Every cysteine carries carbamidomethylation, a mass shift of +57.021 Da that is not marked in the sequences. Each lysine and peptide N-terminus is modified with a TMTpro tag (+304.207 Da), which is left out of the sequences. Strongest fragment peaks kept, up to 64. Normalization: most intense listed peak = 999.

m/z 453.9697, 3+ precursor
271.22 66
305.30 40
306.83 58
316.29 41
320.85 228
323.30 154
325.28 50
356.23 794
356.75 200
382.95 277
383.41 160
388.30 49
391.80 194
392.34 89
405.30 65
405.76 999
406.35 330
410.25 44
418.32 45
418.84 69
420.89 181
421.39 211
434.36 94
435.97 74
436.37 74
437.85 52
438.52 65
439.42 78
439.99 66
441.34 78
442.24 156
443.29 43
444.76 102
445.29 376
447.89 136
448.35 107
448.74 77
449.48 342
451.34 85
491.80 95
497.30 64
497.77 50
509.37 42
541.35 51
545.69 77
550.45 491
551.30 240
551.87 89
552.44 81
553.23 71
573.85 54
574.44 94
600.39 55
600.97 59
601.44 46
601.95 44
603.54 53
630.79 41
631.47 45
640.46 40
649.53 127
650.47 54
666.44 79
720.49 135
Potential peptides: {"HVVAVVK": "secure, 99%"}
Elemental formula: C51[13C]14H112N12[15N]4O14
Theoretical neutral mass: 1358.8895 Da
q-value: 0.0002
Protein: DDB1- and CUL4-associated factor 13 (DCAF13, Q9NV06)
Residues: 439-445
Protein's organism: Homo sapiens
Neutral mass: 1358.887 Da
Residues the ladder does not order: none
Annotated peaks: 451.34 is y1, 550.45 is y2, 649.53 is y3, 720.49 is y4, 442.24 is b1, 541.35 is b2, 640.46 is b3, 320.85 is b3++, 356.23 is b4++, 405.76 is b5++, 434.36 is y1-NH3, 448.35 is parent-H2O+++, 443.29 is b1 M+1, 551.30 is y2 M+1, 650.47 is y3 M+1

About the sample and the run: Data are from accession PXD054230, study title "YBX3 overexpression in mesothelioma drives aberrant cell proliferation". This sample is of Homo sapiens origin. The peptides come from proteins digested with trypsin. Instrument and fragmentation method: Orbitrap Fusion Lumos, CID. Fragments were measured at unit resolution, so match them within 0.5 m/z.